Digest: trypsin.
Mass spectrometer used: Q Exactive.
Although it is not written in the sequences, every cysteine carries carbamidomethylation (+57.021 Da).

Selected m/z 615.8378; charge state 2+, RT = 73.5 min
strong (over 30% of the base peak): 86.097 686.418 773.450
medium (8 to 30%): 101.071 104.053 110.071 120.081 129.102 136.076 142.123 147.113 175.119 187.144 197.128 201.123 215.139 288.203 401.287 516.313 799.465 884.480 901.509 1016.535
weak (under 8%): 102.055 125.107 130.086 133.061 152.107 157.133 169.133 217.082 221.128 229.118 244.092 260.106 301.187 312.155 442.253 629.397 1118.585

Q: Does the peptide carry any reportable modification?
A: No.

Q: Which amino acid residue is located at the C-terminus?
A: R = arginine.

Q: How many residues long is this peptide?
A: Length: 11 residues.

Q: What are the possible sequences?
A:
* LTDQSGLDIIR (99%)

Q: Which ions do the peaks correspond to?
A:
* 86.097 = immonium L/I
* 773.450 = y7
* 686.418 = y6
* 187.144 = a2
* 1016.535 = y9
* 175.119 = y1
* 215.139 = b2
* 401.287 = y3
* 901.509 = y8
* 516.313 = y4
* 201.123 = int. LD-CO
* 101.071 = immonium Q
* 884.480 = y8-NH3
* 197.128 = b2-H2O
* 288.203 = y2
* 229.118 = int. LD
* 244.092 = int. DQ
* 312.155 = b3-H2O
* 629.397 = y5
* 442.253 = y8-H2O++
* 217.082 = int. TD

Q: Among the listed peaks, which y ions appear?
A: y1, y2, y3, y4, y5, y6, y7, y8 and y9.